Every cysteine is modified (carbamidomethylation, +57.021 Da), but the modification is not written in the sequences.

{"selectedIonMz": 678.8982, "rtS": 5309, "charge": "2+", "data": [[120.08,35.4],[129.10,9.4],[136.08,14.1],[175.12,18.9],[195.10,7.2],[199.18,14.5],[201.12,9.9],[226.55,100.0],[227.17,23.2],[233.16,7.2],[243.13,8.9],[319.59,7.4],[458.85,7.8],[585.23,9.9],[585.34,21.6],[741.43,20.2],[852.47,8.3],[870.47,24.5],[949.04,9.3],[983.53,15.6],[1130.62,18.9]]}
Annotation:
* 120.08 = immonium F
* 870.47 = y8
* 227.17 = b2
* 585.34 = y5
* 741.43 = y7
* 1130.62 = y10
* 175.12 = y1
* 199.18 = a2
* 243.13 = LE internal
* 852.47 = y8-H2O
Putative peptide: ILFLEGVPEIAR
Confidence: near certain
Alternatives: n/a
Elemental formula: C64H105N15O17 | Intensity explained: 50% | Backbone bonds with an ion: 5 of 11 | Neutral mass: 1355.782 Da

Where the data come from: Experimental condition: material: tomb wall material. Proteins were subjected to digestion with trypsin. MS/MS on Orbitrap Exploris 480, fragmentation by HCD.